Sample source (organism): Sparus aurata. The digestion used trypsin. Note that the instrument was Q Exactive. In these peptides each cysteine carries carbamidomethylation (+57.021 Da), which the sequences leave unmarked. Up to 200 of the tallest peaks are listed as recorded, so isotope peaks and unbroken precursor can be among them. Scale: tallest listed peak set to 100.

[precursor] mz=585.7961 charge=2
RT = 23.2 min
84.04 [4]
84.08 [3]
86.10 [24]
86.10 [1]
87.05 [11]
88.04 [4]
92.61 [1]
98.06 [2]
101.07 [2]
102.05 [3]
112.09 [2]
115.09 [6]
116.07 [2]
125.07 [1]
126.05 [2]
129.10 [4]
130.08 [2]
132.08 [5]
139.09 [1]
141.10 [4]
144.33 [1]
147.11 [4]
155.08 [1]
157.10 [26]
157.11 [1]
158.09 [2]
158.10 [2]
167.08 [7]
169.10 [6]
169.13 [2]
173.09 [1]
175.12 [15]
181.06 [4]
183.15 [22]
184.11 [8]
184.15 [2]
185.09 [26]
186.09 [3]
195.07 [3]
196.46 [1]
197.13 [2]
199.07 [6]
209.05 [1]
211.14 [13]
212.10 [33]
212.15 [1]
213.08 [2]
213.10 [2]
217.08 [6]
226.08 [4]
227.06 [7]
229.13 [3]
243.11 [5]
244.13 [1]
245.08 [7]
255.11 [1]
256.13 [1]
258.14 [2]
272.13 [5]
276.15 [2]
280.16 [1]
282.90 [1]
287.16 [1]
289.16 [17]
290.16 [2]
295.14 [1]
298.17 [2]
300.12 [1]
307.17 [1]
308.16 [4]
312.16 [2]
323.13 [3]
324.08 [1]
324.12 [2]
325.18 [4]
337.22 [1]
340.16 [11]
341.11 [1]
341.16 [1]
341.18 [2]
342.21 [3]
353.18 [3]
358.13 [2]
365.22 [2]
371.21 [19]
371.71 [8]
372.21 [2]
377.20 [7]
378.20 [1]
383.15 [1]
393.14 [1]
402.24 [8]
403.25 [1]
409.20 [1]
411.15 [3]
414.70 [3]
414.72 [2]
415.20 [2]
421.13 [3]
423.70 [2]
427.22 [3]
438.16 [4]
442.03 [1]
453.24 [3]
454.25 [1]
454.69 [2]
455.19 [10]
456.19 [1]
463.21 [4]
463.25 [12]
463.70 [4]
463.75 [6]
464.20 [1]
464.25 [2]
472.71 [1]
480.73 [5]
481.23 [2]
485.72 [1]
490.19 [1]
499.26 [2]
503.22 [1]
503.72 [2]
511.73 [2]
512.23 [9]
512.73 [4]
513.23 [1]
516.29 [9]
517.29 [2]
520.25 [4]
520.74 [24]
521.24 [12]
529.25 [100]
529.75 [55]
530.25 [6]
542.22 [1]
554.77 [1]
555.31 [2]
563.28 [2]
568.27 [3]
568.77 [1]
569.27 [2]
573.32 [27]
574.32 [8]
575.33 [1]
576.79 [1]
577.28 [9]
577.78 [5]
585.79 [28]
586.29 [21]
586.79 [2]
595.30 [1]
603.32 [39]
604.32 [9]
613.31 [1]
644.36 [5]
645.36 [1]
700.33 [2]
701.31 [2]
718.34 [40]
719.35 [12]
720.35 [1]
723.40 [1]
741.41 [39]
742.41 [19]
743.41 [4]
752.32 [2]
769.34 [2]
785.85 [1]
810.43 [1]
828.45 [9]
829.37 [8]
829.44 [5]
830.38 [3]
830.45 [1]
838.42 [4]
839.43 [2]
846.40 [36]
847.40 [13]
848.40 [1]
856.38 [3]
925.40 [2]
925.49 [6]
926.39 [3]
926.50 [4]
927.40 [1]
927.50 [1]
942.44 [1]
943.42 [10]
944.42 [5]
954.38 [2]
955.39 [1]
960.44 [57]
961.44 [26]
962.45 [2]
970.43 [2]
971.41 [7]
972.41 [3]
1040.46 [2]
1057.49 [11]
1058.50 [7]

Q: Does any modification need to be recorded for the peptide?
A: No, none.

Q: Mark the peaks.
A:
y1 +R 175.12
y2 +N 289.16
y3 +I 402.24
y4 +N 516.29
y5 +S 603.32
y6 +D 718.34
y7 +Q 846.40
y7^2+ 423.70
y8 +N 960.44
y8^2+ 480.73
y9 +P 1057.49
y9^2+ 529.25
b2 +LP 211.14
b3 +N 325.18
b4 +Q 453.24
b5 +D 568.27
b7 +SN 769.34
y1-H2O 157.11
y1-NH3 158.09
y2-NH3 272.13
y4-NH3 499.26
y6-H2O 700.33
y6-NH3 701.31
y7-NH3 829.37
y7-H2O^2+ 414.70
y8-H2O 942.44
y8-NH3 943.42
y9-NH3 1040.46
y9-H2O^2+ 520.25
y9-NH3^2+ 520.74
b3-H2O 307.17
b3-NH3 308.16
b7-NH3 752.32
a2 183.15
precursor-H2O^2+ 576.79
precursor-NH3^2+ 577.28
precursor^2+ 585.79
internal PN-CO 184.11
internal PN 212.10
internal NQ 243.11
internal PNQ 340.16
internal NQD 358.13
internal PNQD 455.19
internal PNQDS 542.22
immonium Q-NH3 84.04
immonium L/I 86.10
immonium N 87.05
immonium D 88.04
immonium Q 101.07
immonium R-NH3 112.09
a2 isotope 184.15
b2 isotope 212.15
internal PN isotope 213.10
y2 isotope 290.16
internal PNQ isotope 341.16
y3 isotope 403.25
y7-H2O^2+ isotope 415.20
b4 isotope 454.25
internal PNQD isotope 456.19
y8^2+ isotope 481.23
y4 isotope 517.29
y9-NH3^2+ isotope 521.24
y9^2+ isotope 529.75
y9^2+ 2nd isotope 530.25
b5 isotope 569.27
precursor-NH3^2+ isotope 577.78
precursor^2+ isotope 586.29
precursor^2+ 2nd isotope 586.79
y5 isotope 604.32
y6 isotope 719.35
y6 2nd isotope 720.35
y7-NH3 isotope 830.38
y7 isotope 847.40
y7 2nd isotope 848.40
y8-NH3 isotope 944.42
y8 isotope 961.44
y8 2nd isotope 962.45
y9 isotope 1058.50

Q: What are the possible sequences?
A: LPNQDSNINR
Reliability: almost certain, 99%

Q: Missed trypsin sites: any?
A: Zero.

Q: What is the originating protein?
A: Nuclear GTPase SLIP-GC-like (LOC115575308, A0A671Y207), residues 151 to 160.